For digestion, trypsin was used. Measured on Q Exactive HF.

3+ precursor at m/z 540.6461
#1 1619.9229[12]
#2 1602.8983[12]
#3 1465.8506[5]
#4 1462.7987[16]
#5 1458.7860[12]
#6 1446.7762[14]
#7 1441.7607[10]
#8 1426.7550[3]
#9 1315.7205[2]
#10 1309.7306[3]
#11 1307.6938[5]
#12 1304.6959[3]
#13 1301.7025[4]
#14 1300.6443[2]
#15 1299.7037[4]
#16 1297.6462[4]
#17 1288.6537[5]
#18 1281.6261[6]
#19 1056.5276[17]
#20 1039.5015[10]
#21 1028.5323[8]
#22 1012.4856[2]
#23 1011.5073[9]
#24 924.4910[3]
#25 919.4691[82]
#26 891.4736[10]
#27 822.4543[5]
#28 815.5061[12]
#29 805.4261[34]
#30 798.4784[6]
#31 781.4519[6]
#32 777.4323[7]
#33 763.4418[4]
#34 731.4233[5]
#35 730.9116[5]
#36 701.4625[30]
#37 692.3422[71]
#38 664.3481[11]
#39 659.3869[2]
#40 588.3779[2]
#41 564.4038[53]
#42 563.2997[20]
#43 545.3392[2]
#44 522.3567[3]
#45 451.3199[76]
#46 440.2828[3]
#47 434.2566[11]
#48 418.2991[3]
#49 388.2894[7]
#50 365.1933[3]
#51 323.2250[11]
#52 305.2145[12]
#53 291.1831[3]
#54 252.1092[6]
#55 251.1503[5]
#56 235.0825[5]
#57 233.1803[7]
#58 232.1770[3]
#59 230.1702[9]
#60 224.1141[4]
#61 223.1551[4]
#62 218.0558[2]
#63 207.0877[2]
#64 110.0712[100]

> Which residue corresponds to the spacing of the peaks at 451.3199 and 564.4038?
The separation is 113.0839, consistent with leucine or isoleucine (L/I) at residue mass 113.0841.

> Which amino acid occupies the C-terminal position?
Lysine [K].

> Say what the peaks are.
451.3199: y1 +K[TMTpro]; 564.4038: y2 +L; 701.4625: y3 +H; 815.5061: y4 +N; 434.2566: b1 +[TMTpro]-E; 563.2997: b2 +E; 692.3422: b3 +E; 805.4261: b4 +I; 919.4691: b5 +N; 1056.5276: b6 +H; 798.4784: y4-NH3; 1039.5015: b6-NH3; 664.3481: a3; 777.4323: a4; 891.4736: a5; 1028.5323: a6; 1619.9229: p; 223.1551: HL-CO internal; 224.1141: NH-CO internal; 251.1503: HL internal; 252.1092: NH internal; 365.1933: INH internal; 110.0712: imm(H); 305.2145: whole tag

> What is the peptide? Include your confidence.
[TMTpro]-EEEINHLK[TMTpro] (0.99)

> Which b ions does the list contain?
b1, b2, b3, b4, b5 and b6.

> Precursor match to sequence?
The deviation from the calculated m/z of 540.6465 is -0.7 ppm.

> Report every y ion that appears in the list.
y1, y2, y3 and y4.